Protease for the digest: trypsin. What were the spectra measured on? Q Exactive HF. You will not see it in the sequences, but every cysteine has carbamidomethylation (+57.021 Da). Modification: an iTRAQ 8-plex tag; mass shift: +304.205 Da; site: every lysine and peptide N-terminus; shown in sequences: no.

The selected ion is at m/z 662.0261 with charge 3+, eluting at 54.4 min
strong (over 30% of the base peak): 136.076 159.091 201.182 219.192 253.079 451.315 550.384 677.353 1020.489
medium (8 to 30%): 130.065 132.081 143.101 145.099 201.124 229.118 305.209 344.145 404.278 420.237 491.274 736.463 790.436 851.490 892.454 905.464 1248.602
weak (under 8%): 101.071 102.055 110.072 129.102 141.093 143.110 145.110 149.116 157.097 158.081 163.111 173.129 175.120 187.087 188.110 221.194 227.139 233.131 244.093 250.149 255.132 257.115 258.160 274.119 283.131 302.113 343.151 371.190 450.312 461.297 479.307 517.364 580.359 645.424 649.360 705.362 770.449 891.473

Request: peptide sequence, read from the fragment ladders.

Converting the precursor at m/z 662.0261 (3+) to neutral mass gives 1983.056 Da.

For the y series, read from the C-terminus and start from water plus a proton (19.018):
y1 451.315: +432.297 = K(+304.21)
y2 550.384: +99.069 = V
y3 736.463: +186.079 = W
y4 851.490: +115.027 = D
How far from the last y ion to MH+? 1132.57 = a gap (residues unknown)

b ions read from the N-terminal end; the starting point is a proton (1.007):
b1 420.237: +419.230 = D with the terminal +304.21
b2 491.274: +71.037 = A
b3 677.353: +186.079 = W
b4 790.436: +113.083 = L/I
b5 905.464: +115.028 = D
b6 1020.489: +115.025 = D
b8 1248.602: +228.113 = tentatively D + L/I, or E + V, or M + P, order unknown
From: last b ion; to: whole peptide (MH+ - H2O); difference: 717.45 = a gap (residues unknown)

From b 1020.489, y 851.490 and the neutral mass: 113.09 = L/I

The matched peptide reads DAWLDDIDWVK and has a calculated mass of 1983.056 Da. Caveat: nothing in these steps tells L from I.

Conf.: firm
Peaks accounted for: 159.091 (immonium W), 201.124 (internal LD-CO), 229.118 (internal LD), 274.119 (internal DW-CO), 302.113 (internal DW), 305.209 (cleaved tag), 344.145 (internal LDD), 420.237 (b1), 451.315 (y1), 491.274 (b2), 550.384 (y2), 649.360 (a3), 677.353 (b3), 736.463 (y3), 790.436 (b4), 851.490 (y4), 905.464 (b5), 1020.489 (b6), 1248.602 (b8)